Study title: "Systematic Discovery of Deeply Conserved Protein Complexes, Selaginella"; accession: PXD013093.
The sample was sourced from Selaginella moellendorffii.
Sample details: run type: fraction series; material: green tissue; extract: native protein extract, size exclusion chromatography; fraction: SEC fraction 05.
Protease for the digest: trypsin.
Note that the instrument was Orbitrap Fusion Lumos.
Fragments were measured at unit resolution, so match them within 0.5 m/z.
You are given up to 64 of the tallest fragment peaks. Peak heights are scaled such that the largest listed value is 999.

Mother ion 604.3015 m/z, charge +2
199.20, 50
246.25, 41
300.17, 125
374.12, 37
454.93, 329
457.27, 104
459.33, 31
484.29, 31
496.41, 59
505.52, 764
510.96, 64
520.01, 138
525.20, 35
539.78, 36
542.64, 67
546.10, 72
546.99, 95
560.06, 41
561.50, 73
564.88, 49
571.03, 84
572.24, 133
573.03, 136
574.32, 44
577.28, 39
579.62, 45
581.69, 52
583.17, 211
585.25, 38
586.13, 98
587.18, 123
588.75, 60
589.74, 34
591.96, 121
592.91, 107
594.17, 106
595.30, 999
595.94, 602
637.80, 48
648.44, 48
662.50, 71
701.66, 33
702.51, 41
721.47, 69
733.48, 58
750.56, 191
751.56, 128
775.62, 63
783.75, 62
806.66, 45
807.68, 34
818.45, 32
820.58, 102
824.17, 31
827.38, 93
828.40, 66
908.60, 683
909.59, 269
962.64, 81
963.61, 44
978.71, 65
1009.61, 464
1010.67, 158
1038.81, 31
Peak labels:
246.25	y(2) +AR
561.50	y(5) +AED
648.44	y(6) +S
908.60	y(8) +PY
454.93	y(8) 2+
1009.61	y(9) +T
505.52	y(9) 2+
199.20	b(2) +VV
300.17	b(3) +T
962.64	b(9)
595.30	precursor-H2O 2+
909.59	y(8) isotope
963.61	b(9) isotope
1010.67	y(9) isotope
Best candidate: VVTPYSAEDAR
Confidence in the match: strong, 95%
Modifications: none | Mass error: +0.3 ppm | Explained intensity: 50% | Measured neutral mass: 1206.588 Da | Order taken from the database: P4-Y5, A7-D9, A10-R11